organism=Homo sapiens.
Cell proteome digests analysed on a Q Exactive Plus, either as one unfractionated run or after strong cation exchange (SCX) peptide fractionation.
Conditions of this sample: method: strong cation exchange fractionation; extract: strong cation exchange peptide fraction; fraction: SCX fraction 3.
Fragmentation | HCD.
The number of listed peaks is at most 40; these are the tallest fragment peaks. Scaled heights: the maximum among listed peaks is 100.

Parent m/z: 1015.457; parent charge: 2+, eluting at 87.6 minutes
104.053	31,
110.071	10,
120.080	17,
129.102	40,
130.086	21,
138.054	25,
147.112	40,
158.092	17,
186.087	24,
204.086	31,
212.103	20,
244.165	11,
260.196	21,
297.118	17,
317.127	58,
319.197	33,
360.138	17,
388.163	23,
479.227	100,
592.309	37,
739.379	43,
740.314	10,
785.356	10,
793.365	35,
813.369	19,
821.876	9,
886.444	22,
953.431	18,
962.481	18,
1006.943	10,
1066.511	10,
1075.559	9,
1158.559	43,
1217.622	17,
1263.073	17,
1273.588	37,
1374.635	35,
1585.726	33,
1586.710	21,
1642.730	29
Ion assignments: 147.11 is y1 +K | 319.20 is y3 +TA | 479.23 is y4 +C[Carbamidomethyl] | 592.31 is y5 +I | 739.38 is y6 +F | 886.44 is y7 +F | 1158.56 is y10 +GSQ | 1273.59 is y11 +N[Deamidated] | 1374.64 is y12 +T | 1585.73 is y14 +PN | 793.37 is y14^2 | 821.88 is y15^2 +G | 317.13 is b3 +MAN | 388.16 is b4 +A | 129.10 is y1-H2O | 130.09 is y1-NH3 | 813.37 is y15-NH3^2 | 1006.94 is p-NH3^2 | 158.09 is internal-AN-CO | 186.09 is internal-AN | 212.10 is internal-PN | 104.05 is M immonium | 120.08 is F immonium
Proposed peptides: {"MANAGPNTN[Deamidated]GSQFFIC[Carbamidomethyl]TAK": 0.99}
PTMs: deamidation on N9 and carbamidomethylation on C16; Elemental formula: C86H132N24O29S2; Calculated mass: 2028.9033 Da; Intensity explained: 72%; Cleavages seen: 12 of 18; Observed mass: 2028.899 Da; Order taken from the database: M1-N3, P6-N7, G10-Q12, T17-A18